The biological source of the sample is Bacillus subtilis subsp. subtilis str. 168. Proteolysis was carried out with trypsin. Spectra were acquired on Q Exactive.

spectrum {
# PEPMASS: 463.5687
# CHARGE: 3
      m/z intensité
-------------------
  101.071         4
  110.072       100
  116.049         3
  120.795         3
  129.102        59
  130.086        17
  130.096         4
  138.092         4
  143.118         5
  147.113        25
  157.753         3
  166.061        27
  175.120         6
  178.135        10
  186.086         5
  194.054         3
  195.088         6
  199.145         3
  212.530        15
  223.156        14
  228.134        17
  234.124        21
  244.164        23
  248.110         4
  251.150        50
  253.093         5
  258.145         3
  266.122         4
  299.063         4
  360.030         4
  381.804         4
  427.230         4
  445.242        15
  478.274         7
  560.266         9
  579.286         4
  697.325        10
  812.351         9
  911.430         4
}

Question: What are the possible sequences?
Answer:
* LHGAVVDHDNSPK [confident]

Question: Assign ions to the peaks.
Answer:
110.07  immonium H
129.10  y1-H2O
130.09  y1-NH3
147.11  y1
195.09  int HG
199.15  int VV
223.16  a2
228.13  int GAV
244.16  y2
251.15  b2
253.09  int DH
427.23  y4-H2O
445.24  y4
478.27  b5
560.27  y5
697.33  y6
812.35  y7
911.43  y8

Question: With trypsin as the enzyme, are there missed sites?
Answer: The peptide contains none.

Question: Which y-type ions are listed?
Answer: y1, y2, y4, y5, y6, y7 and y8.

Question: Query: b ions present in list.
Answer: b2 and b5.

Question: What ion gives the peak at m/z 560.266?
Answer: m/z 560.266 is y5: the last 5 residues (DNSPK), charge 1+.